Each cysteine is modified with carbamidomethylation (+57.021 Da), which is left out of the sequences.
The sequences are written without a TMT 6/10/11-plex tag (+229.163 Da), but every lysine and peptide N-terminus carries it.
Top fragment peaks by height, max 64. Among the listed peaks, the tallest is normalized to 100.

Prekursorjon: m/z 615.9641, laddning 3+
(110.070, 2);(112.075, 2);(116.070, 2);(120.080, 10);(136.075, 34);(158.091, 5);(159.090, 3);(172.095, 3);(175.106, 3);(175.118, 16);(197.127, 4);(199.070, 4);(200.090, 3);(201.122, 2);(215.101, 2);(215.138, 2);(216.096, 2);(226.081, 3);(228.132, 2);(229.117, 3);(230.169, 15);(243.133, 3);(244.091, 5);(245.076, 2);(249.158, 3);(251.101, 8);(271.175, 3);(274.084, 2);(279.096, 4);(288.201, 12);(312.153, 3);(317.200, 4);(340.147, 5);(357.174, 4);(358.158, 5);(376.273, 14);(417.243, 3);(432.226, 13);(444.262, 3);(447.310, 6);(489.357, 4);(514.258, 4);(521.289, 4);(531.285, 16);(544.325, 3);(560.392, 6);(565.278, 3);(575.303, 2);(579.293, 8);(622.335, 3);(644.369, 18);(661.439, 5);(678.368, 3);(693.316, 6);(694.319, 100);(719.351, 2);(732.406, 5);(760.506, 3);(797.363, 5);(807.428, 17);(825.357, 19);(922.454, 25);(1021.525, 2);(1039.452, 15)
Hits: {"SDFDMVDYLNELR": "99%"}
Monoisotopic mass: 1844.8818 Da
Precursor error: -6.1 ppm
Explained intensity: 76%
Bonds covered: 12 of 12
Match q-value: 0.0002
Neutral mass: 1844.870 Da
What each peak is:
ion	m/z
imm F	120.080
imm Y	136.075
y1-NH3	158.091
y1	175.118
int. VD	215.101
int. EL-CO	215.138
int. NE-CO	216.096
int. NE-H2O	226.081
int. LN	228.132
whole tag	230.169
int. EL	243.133
int. NE	244.091
int. DY-CO	251.101
y2-NH3	271.175
int. DY	279.096
y2	288.201
b1	317.200
int. LNE	357.174
y3	417.243
b2	432.226
y4-NH3	514.258
y4	531.285
b3	579.293
y5	644.369
b4	694.319
a5	797.363
y6	807.428
b5	825.357
y7	922.454
y8	1021.525
b7	1039.452

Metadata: The proteins underwent trypsin digestion. Precursor fragmentation: HCD.